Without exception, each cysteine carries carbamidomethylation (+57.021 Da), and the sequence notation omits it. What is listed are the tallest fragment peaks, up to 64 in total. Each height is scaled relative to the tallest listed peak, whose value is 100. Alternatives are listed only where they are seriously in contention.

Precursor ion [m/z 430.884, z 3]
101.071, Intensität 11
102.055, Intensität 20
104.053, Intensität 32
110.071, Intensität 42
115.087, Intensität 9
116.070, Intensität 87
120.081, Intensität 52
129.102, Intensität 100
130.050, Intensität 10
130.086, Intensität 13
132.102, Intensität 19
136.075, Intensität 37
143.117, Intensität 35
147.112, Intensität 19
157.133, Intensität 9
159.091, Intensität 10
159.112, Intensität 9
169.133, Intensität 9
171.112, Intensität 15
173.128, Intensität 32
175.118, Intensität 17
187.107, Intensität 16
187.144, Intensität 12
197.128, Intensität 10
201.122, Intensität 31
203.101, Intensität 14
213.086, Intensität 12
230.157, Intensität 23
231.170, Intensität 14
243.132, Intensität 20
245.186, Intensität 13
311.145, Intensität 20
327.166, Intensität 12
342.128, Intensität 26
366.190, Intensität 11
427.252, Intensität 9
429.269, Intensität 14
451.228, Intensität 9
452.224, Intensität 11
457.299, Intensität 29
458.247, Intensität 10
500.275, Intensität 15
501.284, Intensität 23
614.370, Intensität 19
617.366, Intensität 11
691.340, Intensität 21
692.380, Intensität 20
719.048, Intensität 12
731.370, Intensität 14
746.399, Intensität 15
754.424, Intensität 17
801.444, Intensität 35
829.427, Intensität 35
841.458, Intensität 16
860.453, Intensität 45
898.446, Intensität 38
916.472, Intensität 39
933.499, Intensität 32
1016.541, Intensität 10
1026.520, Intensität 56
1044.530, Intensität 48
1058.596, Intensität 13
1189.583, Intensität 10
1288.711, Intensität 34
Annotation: 116.070 y1 | 692.380 b8 | 916.472 b10 | 1044.530 b11 | 1026.520 b11-H2O | 1016.541 a11 | 101.071 immonium Q | 104.053 immonium M | 110.071 immonium H
First choice: GRPGPVAGHSQMP
Certainty: fairly high
PTMs: none; Molecular formula: C54H87N19O16S; Monoisotopic mass: 1289.6299 Da; Intensity explained: 23%; Bonds covered: 4 of 12; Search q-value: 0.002; Protein match: Protein transport protein Sec31A (Sec31a, Q3UPL0); Residues: 811-823; Observed mass: 1289.630 Da; Stretches of unproven order: G1-G8, H9-S10

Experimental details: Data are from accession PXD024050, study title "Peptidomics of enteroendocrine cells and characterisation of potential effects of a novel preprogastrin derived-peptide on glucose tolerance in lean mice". The sample was sourced from Mus musculus. The analysis was done without digesting the sample with a protease. MS/MS acquired on Q Exactive.